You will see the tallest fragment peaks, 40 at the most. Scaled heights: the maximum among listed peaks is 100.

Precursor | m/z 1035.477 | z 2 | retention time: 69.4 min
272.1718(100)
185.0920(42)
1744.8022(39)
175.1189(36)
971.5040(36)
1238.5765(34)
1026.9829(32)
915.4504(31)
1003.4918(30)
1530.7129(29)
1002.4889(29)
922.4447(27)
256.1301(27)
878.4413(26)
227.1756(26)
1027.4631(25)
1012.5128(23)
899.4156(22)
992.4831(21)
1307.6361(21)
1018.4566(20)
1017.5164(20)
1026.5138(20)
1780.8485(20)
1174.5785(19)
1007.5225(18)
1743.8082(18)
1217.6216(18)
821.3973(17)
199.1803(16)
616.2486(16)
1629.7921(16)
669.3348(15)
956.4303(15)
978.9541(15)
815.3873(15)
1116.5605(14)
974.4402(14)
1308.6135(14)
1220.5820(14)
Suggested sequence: [Carbamidomethyl]-TPASSDFSDLNTQTNWTK
Assignment confidence: 0.35
Lower-ranked matches: none
Matched peaks:
272.1718(100) unassigned
185.0920(42) unassigned
1744.8022(39) unassigned
175.1189(36) unassigned
971.5040(36) unassigned
1238.5765(34) unassigned
1026.9829(32) unassigned
915.4504(31) unassigned
1003.4918(30) unassigned
1530.7129(29) unassigned
1002.4889(29) unassigned
922.4447(27) unassigned
256.1301(27) b(2)
878.4413(26) y(7)
227.1756(26) unassigned
1027.4631(25) unassigned
1012.5128(23) unassigned
899.4156(22) y(16)-NH3++
992.4831(21) y(8)
1307.6361(21) y(11)
1018.4566(20) unassigned
1017.5164(20) unassigned
1026.5138(20) unassigned
1780.8485(20) unassigned
1174.5785(19) unassigned
1007.5225(18) unassigned
1743.8082(18) y(15)
1217.6216(18) unassigned
821.3973(17) unassigned
199.1803(16) unassigned
616.2486(16) b(6)
1629.7921(16) unassigned
669.3348(15) unassigned
956.4303(15) y(17)++
978.9541(15) unassigned
815.3873(15) unassigned
1116.5605(14) unassigned
974.4402(14) unassigned
1308.6135(14) unassigned
1220.5820(14) y(10)

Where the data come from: Taxon: Homo sapiens. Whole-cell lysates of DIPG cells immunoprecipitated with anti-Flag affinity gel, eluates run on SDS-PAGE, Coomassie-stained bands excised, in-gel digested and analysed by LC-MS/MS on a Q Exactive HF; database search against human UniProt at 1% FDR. The sample: material: anti-Flag immunoprecipitate from whole-cell lysate; extract: Flag affinity pull-down, SDS-PAGE gel bands. The peptides result from digestion with trypsin. The instrument in this experiment was Q Exactive HF; ions were fragmented by HCD.